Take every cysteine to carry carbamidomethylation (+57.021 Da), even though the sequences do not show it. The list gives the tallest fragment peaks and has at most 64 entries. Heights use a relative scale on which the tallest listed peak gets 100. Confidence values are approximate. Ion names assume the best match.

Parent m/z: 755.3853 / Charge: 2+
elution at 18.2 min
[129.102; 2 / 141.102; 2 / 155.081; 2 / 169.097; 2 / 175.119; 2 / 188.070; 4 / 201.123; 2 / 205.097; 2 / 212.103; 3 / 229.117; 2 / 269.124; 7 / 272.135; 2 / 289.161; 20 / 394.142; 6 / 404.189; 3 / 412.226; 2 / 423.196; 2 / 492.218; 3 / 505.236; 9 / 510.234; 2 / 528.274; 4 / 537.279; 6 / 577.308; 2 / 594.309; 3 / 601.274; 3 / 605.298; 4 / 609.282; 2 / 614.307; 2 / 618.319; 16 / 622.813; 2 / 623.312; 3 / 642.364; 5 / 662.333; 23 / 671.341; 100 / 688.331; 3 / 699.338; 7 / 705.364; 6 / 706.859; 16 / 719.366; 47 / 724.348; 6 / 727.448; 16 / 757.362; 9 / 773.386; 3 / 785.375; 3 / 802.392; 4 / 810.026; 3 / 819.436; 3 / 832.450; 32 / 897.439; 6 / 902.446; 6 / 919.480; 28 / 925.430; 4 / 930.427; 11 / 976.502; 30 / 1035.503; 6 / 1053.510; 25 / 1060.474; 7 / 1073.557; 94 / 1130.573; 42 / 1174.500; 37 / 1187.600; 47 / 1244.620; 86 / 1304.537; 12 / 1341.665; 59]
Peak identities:
175.119: y(1) +R
289.161: y(2) +N
404.189: y(3) +D
505.236: y(4) +T
618.319: y(5) +L
719.366: y(6) +T
832.450: y(7) +L
919.480: y(8) +S
976.502: y(9) +G
1073.557: y(10) +P
537.279: y(10)²⁺
1130.573: y(11) +G
1187.600: y(12) +G
594.309: y(12)²⁺
1244.620: y(13) +G
622.813: y(13)²⁺
1341.665: y(14) +P
671.341: y(14)²⁺
706.859: y(15)²⁺ +A
169.097: b(2) +PA
272.135: y(2)-NH3
902.446: y(8)-NH3
528.274: y(10)-H2O²⁺
614.307: y(13)-NH3²⁺
662.333: y(14)-H2O²⁺
773.386: b(10)-H2O
141.102: a(2)
155.081: internal-PG
201.123: internal-SL
212.103: internal-PGG
269.124: internal-PGGG
423.196: internal-PGGGPG
623.312: y(13)²⁺+i
Peptide call: PAPGGGPGSLTLTDNR
Posterior probability: 99%
Modified residues: none | Chemical formula: C63H104N20O23 | Monoisotopic mass: 1508.7583 Da | Error: -1.5 ppm | Intensity explained: 78% | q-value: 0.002 | Source protein: Citrate synthase (PPAR00522_LOCUS16963, A0A7S0VEM7) | Measured neutral mass: 1508.756 Da | Residues the ladder does not order: none

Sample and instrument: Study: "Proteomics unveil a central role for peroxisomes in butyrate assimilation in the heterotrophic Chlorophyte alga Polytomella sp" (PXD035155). The material is from Polytomella sp. SAG 198.80. Recorded for this sample: strain: SAG 198.80; material: cells; medium: HBP medium with butyrate (1 gC/L); time: exponential growth phase. The protein sample was treated with trypsin for digestion. For these measurements the instrument was Q Exactive HF.